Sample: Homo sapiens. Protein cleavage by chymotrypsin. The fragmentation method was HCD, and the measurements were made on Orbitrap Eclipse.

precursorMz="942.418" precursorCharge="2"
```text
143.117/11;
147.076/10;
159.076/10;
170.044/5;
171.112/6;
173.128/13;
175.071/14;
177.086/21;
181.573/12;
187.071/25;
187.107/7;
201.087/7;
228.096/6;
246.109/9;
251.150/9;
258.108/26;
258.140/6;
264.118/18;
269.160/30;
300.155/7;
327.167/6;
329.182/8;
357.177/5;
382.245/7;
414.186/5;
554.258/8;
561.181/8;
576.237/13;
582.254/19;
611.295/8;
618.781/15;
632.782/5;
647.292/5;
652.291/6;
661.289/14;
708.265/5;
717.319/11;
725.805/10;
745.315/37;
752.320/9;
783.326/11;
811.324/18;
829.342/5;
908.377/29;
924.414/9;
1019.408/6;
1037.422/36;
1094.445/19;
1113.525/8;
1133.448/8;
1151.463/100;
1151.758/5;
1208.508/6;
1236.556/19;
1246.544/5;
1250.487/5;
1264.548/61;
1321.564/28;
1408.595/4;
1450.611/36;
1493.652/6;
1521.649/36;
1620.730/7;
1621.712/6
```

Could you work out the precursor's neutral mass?
Taking the proton mass 1.00728 off the m/z and then multiplying by 2 gives 1882.821 Da.

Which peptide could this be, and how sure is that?
TVEDHYYEGGIGEAVSSA 99%

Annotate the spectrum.
143.117 -> internal GI-CO; 147.076 -> internal SS-CO; 159.076 -> y2-H2O; 171.112 -> internal GI; 173.128 -> a2; 175.071 -> internal SS; 177.086 -> y2; 187.071 -> internal EG; 187.107 -> internal VS; 201.087 -> internal EA; 246.109 -> y3-H2O; 258.108 -> internal GEA; 264.118 -> y3; 300.155 -> internal IGE; 357.177 -> internal EGGI; 554.258 -> a5; 576.237 -> b10^2; 582.254 -> b5; 632.782 -> b11^2; 652.291 -> b12-H2O^2; 661.289 -> b12^2; 717.319 -> a6; 725.805 -> b13^2; 745.315 -> b6; 752.320 -> b14-H2O^2; 908.377 -> b7; 1019.408 -> b8-H2O; 1037.422 -> b8; 1094.445 -> b9; 1133.448 -> b10-H2O; 1151.463 -> b10; 1236.556 -> a11; 1246.544 -> b11-H2O; 1264.548 -> b11; 1321.564 -> b12; 1450.611 -> b13; 1493.652 -> a14; 1521.649 -> b14; 1620.730 -> b15

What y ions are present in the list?
y2 and y3.

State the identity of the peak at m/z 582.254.
m/z 582.254: b5, the first 5 residues (TVEDH), charge 1+.

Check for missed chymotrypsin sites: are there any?
2 in total, after Y6 and Y7.

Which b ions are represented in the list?
b5, b6, b7, b8, b9, b10, b11, b12, b13, b14 and b15.